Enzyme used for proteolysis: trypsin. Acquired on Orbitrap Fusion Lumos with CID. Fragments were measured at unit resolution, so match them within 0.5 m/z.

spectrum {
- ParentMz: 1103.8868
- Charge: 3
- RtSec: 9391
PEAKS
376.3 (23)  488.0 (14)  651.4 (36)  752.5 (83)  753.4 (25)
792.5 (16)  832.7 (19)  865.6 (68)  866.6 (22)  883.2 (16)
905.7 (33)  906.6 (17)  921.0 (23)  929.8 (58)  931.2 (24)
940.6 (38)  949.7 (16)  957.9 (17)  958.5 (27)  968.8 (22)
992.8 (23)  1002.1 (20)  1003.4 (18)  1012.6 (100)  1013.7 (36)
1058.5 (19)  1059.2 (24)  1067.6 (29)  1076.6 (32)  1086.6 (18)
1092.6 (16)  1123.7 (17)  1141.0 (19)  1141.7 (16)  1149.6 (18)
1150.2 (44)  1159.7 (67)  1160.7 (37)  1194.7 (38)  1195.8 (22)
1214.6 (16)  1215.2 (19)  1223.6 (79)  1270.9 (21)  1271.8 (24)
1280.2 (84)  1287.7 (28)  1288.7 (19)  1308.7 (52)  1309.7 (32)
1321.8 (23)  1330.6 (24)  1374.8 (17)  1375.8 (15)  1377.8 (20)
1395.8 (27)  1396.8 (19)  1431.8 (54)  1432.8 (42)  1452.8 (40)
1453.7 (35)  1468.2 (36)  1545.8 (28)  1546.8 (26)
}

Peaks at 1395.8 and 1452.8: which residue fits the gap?
The match is glycine (G): gap 57.0, residue mass 57.0.

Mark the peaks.
376.3 -> y1, 651.4 -> y3, 752.5 -> y4, 865.6 -> y5, 1012.6 -> y6, 1287.7 -> y8, 1374.8 -> y9, 1431.8 -> y10, 1545.8 -> y11, 929.8 -> y14²⁺, 957.9 -> y15²⁺, 1058.5 -> y17²⁺, 792.5 -> b6, 905.7 -> b7, 1123.7 -> b9, 1194.7 -> b10, 1308.7 -> b11, 1395.8 -> b12, 1452.8 -> b13, 832.7 -> b15²⁺, 883.2 -> b16²⁺, 968.8 -> b18²⁺, 1149.6 -> b21²⁺, 1223.6 -> b22²⁺, 1330.6 -> b24²⁺, 1141.7 -> y7-H2O, 1377.8 -> b12-H2O, 931.2 -> b17-H2O²⁺, 1270.9 -> b23-H2O²⁺, 1159.7 -> y7 or y19²⁺, 753.4 -> y4 13C, 866.6 -> y5 13C, 906.6 -> b7 13C, 1013.7 -> y6 13C, 1195.8 -> b10 13C, 1288.7 -> y8 13C, 1309.7 -> b11 13C, 1375.8 -> y9 13C, 1396.8 -> b12 13C, 1432.8 -> y10 13C, 1453.7 -> b13 13C, 1546.8 -> y11 13C

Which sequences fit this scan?
(+229.16)-HTGPGLLSMANSGPNTNGSQFFLTC(+57.02)DK(+229.16) (0.99)